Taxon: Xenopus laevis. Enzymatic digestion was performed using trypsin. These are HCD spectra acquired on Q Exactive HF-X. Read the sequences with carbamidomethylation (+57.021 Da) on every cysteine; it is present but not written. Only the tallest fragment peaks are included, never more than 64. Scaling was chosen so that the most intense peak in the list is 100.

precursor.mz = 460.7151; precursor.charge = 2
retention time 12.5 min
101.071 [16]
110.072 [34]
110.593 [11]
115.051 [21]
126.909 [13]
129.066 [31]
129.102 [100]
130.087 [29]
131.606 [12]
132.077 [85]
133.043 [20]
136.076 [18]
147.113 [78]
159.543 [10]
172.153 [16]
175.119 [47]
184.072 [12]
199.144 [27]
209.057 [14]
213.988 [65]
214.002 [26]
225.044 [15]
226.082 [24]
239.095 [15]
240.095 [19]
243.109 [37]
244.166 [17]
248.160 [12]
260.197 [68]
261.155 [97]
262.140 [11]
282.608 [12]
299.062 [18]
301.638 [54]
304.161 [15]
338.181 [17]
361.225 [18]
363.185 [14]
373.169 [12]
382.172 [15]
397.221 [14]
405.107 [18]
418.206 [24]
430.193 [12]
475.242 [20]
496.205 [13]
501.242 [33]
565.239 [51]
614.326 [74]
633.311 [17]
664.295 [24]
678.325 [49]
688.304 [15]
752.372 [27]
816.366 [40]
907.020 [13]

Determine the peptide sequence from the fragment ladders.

Neutral precursor mass: 919.416 Da, from m/z 460.7151 at charge 2+.

Beginning at water plus a proton (19.018), read the y ions from the C-terminus:
y1 175.119: +156.101 = R
y2 304.161: +129.042 = E
y3 418.206: +114.045 = N
y4 565.239: +147.033 = M(+15.99)
y5 678.325: +113.086 = L/I
Final y -> MH+: 242.10 = a gap that fits N + Q (order open)

Putting the steps together: [242.10]LM[Oxidation]NER. This is not a full sequence. Read L as L or I.

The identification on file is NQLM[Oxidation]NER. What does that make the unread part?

The gap of 242.10 is NQ, calculated 242.102.
Its calculated mass is 919.418 Da, and the precursor gives 919.416.

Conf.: 0.99
Labelled peaks: 101.071 immonium Q, 175.119 y1, 226.082 b2-NH3, 243.109 b2, 304.161 y2, 338.181 b3-H2O, 418.206 y3, 501.242 y4-CH4SO, 565.239 y4, 614.326 y5-CH4SO, 678.325 y5